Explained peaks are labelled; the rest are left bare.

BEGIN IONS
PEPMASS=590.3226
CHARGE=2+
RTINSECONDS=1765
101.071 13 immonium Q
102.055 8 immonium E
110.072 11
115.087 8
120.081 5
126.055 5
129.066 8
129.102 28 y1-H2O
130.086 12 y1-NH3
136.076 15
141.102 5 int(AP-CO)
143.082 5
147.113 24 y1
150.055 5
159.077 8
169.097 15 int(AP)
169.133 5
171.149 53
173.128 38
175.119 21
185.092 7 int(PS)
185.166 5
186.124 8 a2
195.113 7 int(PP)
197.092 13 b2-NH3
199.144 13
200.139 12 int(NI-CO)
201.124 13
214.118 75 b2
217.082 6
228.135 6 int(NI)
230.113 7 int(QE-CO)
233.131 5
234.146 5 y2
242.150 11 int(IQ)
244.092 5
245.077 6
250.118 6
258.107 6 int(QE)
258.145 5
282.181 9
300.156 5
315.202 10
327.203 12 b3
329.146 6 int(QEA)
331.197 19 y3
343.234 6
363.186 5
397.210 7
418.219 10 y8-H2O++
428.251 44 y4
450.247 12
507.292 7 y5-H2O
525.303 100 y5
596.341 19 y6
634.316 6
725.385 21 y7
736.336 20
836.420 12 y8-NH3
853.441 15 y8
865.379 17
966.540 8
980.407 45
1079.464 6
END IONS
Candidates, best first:
* VNIQEAPPPSK (confidence 0.99)
Molecular formula: C52H86N14O17
Mass error: +0.9 ppm
Bonds covered: 9 of 10
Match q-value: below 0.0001
Protein match: Signal recognition particle receptor subunit alpha homolog (SrpRalpha, Q9U5L1)
Order not fixed by the main ion series: V1-N2

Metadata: Sampled organism(s): Drosophila melanogaster. Proteolysis was carried out with trypsin. The instrument was Q Exactive, and the fragmentation method was HCD.